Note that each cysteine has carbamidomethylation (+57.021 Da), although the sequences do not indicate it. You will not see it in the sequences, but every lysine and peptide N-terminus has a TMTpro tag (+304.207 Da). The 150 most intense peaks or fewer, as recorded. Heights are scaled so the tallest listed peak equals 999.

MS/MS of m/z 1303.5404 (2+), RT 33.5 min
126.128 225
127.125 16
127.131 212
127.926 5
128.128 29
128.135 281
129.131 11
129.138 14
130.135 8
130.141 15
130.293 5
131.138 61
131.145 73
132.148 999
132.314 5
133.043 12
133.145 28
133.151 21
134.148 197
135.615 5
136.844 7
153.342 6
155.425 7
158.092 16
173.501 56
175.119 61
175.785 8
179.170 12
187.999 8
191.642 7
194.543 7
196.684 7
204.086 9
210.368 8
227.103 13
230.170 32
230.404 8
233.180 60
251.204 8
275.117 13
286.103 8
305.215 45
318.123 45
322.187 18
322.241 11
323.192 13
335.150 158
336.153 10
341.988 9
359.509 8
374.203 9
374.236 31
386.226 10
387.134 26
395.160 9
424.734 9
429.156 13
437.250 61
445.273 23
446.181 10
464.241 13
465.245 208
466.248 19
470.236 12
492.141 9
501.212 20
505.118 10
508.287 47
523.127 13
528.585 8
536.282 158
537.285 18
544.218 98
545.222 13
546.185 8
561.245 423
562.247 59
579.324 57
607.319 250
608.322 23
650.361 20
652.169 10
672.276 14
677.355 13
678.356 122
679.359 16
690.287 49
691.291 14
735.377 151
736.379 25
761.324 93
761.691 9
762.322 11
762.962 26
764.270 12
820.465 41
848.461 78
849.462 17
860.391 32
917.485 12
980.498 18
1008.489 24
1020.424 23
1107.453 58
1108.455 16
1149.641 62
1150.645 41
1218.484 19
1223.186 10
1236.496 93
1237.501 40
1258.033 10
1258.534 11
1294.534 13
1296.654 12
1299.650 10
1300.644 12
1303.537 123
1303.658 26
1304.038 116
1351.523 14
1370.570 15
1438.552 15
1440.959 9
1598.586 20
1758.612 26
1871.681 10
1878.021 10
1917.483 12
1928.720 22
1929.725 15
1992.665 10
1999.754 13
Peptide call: CAAAGICCSDESCVAEPECR (prob. 0.99)
Explained intensity: 86%
Protein match: Vasopressin-neurophysin 2-copeptin (Avp, P01186)
Measured neutral mass: 2605.066 Da
Residues whose order the peaks leave open: P17-E18
Annotated peaks:
mz,ion
175.12,y1
335.15,y2
561.25,y4
690.29,y5
761.32,y6
860.39,y7
1020.42,y8
1107.45,y9
1236.50,y10
1351.52,y11
1438.55,y12
1598.59,y13
1758.61,y14
1928.72,y16
1999.75,y17
465.25,b1
536.28,b2
607.32,b3
678.36,b4
735.38,b5
848.46,b6
1008.49,b7
1370.57,b10
158.09,y1-NH3
318.12,y2-NH3
446.18,y3-H2O
544.22,y4-NH3
672.28,y5-H2O
1218.48,y10-H2O
437.25,a1
508.29,a2
579.32,a3
650.36,a4
820.47,a6
980.50,a7
1294.53,parent-H2O²⁺
1303.54,parent²⁺
227.10,int. EP
387.13,int. PEC
492.14,int. CSDE
523.13,int. CCSD
133.04,immonium C(cam)
305.22,tag ion
126.13,tag reporter
127.13,tag reporter
127.13,tag reporter
128.13,tag reporter
128.14,tag reporter
129.13,tag reporter
129.14,tag reporter
130.14,tag reporter
130.14,tag reporter
131.14,tag reporter
131.15,tag reporter
132.15,tag reporter
133.15,tag reporter
133.15,tag reporter
134.15,tag reporter
336.15,y2 M+1
466.25,b1 M+1
537.29,b2 M+1
545.22,y4-NH3 M+1
562.25,y4 M+1
608.32,b3 M+1
679.36,b4 M+1
691.29,y5 M+1
736.38,b5 M+1
762.32,y6 M+1
849.46,b6 M+1
1108.46,y9 M+1
1237.50,y10 M+1
1304.04,parent²⁺ M+1
1929.73,y16 M+1

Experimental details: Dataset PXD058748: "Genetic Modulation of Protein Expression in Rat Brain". Sampled organism(s): Rattus norvegicus. Conditions of this sample: material: whole brain. Digested with trypsin. Which instrument and fragmentation? Orbitrap Fusion and HCD.